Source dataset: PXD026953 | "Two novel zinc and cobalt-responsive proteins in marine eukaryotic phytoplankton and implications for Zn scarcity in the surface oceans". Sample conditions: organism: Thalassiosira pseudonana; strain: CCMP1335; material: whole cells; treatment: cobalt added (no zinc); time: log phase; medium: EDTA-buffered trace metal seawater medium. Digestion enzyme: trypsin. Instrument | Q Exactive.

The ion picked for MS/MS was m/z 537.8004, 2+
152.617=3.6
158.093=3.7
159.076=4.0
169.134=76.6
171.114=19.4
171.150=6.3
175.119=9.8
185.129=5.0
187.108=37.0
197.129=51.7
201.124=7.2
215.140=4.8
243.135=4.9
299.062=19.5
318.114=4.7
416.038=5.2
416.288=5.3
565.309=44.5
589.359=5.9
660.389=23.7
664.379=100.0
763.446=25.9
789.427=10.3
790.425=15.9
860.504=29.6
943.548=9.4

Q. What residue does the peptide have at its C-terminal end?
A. Arginine (R).

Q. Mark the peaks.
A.
| m/z | ion |
|---|---|
| 175.119 | y1 +R |
| 565.309 | y5 |
| 664.379 | y6 +V |
| 763.446 | y7 +V |
| 860.504 | y8 +P |
| 158.093 | y1-NH3 |
| 187.108 | a2 |
| 169.134 | VP-CO internal |
| 197.129 | VP internal |

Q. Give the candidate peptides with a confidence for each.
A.
1. DVPVVGSVFR (99%)

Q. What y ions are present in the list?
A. y1, y5, y6, y7 and y8.

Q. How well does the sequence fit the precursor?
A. The theoretical m/z is 537.8007, which gives an error of -0.6 ppm.

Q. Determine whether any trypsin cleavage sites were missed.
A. None.